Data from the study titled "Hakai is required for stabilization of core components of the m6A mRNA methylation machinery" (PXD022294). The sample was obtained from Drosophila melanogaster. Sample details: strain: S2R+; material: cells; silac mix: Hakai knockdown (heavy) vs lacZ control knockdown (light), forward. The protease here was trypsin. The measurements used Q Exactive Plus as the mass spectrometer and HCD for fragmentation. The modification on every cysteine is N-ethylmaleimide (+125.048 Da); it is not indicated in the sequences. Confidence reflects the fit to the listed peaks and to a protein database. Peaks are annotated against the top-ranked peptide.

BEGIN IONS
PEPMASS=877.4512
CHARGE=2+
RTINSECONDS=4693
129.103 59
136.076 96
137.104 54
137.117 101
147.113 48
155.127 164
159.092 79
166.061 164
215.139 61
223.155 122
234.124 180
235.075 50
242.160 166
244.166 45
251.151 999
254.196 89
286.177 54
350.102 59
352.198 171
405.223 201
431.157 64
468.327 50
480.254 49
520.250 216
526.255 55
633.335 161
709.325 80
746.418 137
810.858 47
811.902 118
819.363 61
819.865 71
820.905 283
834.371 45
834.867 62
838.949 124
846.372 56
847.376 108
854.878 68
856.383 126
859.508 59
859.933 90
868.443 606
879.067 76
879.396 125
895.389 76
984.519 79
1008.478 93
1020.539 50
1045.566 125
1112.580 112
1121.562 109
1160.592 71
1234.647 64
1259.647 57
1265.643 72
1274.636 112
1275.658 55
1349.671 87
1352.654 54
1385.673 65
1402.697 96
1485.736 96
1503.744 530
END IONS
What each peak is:
- 155.127: y1
- 242.160: y2
- 405.223: y3
- 520.250: y4
- 633.335: y5
- 746.418: y6
- 859.508: y7
- 1045.566: y9
- 1160.592: y10
- 1274.636: y11
- 1402.697: y12
- 1503.744: y13
- 820.905: y14++
- 251.151: b2
- 352.198: b3
- 480.254: b4
- 709.325: b6
- 895.389: b8
- 1008.478: b9
- 1121.562: b10
- 1234.647: b11
- 1349.671: b12
- 137.117: y1-H2O
- 1385.673: y12-NH3
- 1485.736: y13-H2O
- 811.902: y14-H2O++
- 223.155: a2
- 868.443: prec-H2O++
- 136.076: imm. Y
Best match: LHTQNDGEILLDYSK[Label:13C(6)15N(2)] - confident, 99%
Molecular formula: C70[13C]6H120N18[15N]2O27
Precursor error: +6.0 ppm
Explained intensity: 66%
Cleavages seen: 13 of 14
Protein: Glucose-6-phosphate isomerase (Pgi, P52029)
Location: 48-62
Protein's organism: Drosophila melanogaster